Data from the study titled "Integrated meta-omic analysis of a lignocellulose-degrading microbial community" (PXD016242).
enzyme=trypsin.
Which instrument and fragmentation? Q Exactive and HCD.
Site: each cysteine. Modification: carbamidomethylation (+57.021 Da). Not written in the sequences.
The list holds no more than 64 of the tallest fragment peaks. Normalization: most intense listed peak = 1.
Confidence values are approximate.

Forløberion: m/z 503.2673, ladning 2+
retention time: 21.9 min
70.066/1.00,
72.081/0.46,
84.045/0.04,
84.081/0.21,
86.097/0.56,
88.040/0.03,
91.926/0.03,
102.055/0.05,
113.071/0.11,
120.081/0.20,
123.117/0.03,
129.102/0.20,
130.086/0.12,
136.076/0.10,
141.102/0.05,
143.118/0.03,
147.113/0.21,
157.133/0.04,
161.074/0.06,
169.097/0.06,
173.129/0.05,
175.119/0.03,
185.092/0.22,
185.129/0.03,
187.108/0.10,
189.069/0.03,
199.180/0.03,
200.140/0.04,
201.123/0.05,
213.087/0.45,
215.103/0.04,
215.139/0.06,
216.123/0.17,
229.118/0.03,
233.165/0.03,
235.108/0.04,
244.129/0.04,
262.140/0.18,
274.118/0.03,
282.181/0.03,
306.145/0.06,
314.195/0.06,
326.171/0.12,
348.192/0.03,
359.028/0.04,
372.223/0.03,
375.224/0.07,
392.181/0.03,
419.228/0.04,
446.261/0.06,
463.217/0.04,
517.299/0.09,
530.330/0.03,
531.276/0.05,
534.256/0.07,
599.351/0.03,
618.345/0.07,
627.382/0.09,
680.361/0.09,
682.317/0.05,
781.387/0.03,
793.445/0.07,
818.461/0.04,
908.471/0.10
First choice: PDLYAAIDK (confidence 99%)
Modifications: none
Chemical formula: C46H72N10O15
Calculated monoisotopic mass: 1004.5179 Da
Precursor error: +2.2 ppm
Intensity explained: 65%
Cleavages seen: 8 of 8
Source protein: Ribosome hibernation promoting factor (yfiA, B5Y948)
Position in protein: 78-86
Taxon: Coprothermobacter proteolyticus
Order taken from the database: none
Peak identities: 70.066 imm(P), 84.081 imm(K-NH3), 86.097 imm(L/I), 88.040 imm(D), 129.102 y1-H2O, 130.086 y1-NH3, 136.076 imm(Y), 147.113 y1, 157.133 internal-AI-CO, 185.092 a2, 185.129 internal-AI, 201.123 internal-DL-CO, 213.087 b2, 229.118 internal-DL, 235.108 internal-YA, 244.129 y2-H2O, 262.140 y2, 306.145 internal-YAA, 326.171 b3, 348.192 internal-LYA, 375.224 y3, 392.181 internal-DLY, 419.228 internal-LYAA, 446.261 y4, 463.217 internal-DLYA, 517.299 y5, 680.361 y6, 793.445 y7, 908.471 y8